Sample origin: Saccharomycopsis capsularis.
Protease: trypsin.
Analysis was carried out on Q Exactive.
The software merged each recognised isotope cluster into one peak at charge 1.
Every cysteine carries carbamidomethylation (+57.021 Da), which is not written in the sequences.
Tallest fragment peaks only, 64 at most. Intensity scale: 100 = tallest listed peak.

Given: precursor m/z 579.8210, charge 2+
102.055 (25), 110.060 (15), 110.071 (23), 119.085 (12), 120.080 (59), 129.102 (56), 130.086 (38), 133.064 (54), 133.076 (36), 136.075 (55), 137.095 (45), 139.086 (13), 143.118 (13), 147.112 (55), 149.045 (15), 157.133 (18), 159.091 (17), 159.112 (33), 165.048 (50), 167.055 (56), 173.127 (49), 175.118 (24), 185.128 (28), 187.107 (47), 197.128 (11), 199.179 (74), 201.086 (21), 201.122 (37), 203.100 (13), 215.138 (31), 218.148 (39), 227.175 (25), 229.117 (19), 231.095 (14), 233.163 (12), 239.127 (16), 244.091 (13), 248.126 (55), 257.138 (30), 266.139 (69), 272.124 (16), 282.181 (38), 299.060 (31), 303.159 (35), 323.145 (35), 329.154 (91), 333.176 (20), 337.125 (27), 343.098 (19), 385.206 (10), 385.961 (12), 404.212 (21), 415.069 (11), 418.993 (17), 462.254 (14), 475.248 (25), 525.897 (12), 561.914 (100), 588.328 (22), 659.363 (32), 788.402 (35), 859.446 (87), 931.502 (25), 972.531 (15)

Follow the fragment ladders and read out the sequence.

With a charge of 2+, the precursor at m/z 579.8210 amounts to 1157.627 Da as a neutral molecule.

y ladder (C-terminus first), start = water + proton (19.018):
y1 147.112: +128.094 = K
y2 218.148: +71.036 = A
y3 333.176: +115.028 = D
y4 404.212: +71.036 = A
y5 475.248: +71.036 = A
y6 588.328: +113.080 = L/I
y7 659.363: +71.035 = A
y9 859.446: +200.083 = a gap consistent with A + E
y10 972.531: +113.085 = L/I
Between the last y ion and the whole peptide (MH+): 186.10 = a gap consistent with S + V

Partial sequence: {186.10}L{200.083}ALAADAK. I and L are not distinguished.

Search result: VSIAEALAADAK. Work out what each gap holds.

Gap 186.10 -> VS (186.100)
Gap 200.083 -> AE (200.080)
Calculated mass 1157.629 Da; observed 1157.627 Da.

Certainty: very strong
Peak identities:
- 102.055: imm. E
- 129.102: y1-H2O
- 130.086: y1-NH3
- 147.112: y1
- 159.112: a2
- 187.107: b2
- 201.122: y2-NH3
- 218.148: y2
- 272.124: int AEA
- 282.181: b3-H2O
- 333.176: y3
- 385.206: int IAEA
- 404.212: y4
- 475.248: y5
- 588.328: y6
- 659.363: y7
- 859.446: y9
- 972.531: y10